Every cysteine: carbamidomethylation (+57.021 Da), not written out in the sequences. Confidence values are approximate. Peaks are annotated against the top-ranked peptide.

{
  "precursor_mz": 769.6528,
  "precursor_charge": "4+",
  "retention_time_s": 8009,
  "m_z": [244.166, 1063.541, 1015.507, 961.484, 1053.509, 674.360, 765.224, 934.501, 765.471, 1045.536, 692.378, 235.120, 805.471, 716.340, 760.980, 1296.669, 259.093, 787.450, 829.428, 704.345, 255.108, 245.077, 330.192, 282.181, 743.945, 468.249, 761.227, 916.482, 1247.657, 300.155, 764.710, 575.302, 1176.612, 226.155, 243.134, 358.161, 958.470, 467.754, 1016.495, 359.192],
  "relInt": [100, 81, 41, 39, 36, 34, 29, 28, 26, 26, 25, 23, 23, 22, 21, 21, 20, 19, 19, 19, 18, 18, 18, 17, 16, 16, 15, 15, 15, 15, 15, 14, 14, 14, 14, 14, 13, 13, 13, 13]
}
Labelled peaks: 244.17 = y2 +PK | 359.19 = y3 +D | 716.34 = y6 +DEL | 829.43 = y7 +I | 958.47 = y8 +E | 1015.51 = y9 +G | 1296.67 = y12 +PAI | 235.12 = b2 +HP | 692.38 = b7 | 805.47 = b8 +L | 934.50 = b9 +E | 467.75 = b9^2 | 1063.54 = b10 +E | 1176.61 = b11 +L | 1247.66 = b12 +A | 226.16 = y2-H2O | 330.19 = b3-H2O | 674.36 = b7-H2O | 787.45 = b8-H2O | 916.48 = b9-H2O | 1045.54 = b10-H2O | 243.13 = internal-LE | 245.08 = internal-DE | 259.09 = internal-EE | 282.18 = internal-PLA | 300.16 = internal-IGE | 358.16 = internal-EID | 468.25 = internal-PAIGE
Possible sequences:
1) HPLAVSSLEELANGTFLPAIGEIDELDPK [0.99]
Formula: C138H219N33O46
Mass error: +0.3 ppm
Explained intensity: 72%
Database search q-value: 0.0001
Measured neutral mass: 3074.582 Da
Stretches of unproven order: H1-P2, L3-S7, N13-L17, P18-I20, D24-L26, P28-K29

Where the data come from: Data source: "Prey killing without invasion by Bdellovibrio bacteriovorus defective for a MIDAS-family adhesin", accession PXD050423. Proteomics of empty E. coli prey bdelloplasts left after predation by a Bdellovibrio bacteriovorus mutant lacking the MIDAS adhesin gene bd0875. The aim was to show that predator proteins secreted during failed invasion remain in the dead prey. A single enriched sample was analysed. Proteins were digested with trypsin. Note that the data were acquired on Q Exactive with HCD fragmentation.